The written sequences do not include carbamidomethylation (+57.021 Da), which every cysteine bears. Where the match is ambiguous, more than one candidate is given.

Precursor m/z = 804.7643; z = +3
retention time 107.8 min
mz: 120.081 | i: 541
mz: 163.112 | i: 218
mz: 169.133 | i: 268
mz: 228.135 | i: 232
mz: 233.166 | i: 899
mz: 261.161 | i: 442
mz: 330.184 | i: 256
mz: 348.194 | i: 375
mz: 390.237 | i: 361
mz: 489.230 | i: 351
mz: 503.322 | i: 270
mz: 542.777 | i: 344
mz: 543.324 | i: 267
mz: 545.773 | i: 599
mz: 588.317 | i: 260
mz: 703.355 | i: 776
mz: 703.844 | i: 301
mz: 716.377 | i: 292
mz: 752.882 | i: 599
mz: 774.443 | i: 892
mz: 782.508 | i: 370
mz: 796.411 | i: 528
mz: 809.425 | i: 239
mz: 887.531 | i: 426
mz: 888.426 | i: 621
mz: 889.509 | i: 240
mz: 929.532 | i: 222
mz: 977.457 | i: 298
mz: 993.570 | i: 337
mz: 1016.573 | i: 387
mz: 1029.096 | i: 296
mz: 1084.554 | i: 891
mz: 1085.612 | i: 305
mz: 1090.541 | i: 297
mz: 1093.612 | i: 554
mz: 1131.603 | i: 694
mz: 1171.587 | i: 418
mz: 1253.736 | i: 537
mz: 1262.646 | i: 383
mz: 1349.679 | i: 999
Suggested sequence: no peptide assigned

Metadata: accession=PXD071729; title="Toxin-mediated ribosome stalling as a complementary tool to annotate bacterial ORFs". In terms of species, the sample is from Mycobacterium tuberculosis H37Rv. Enzymatic digestion was performed using trypsin. Measured on Orbitrap Eclipse.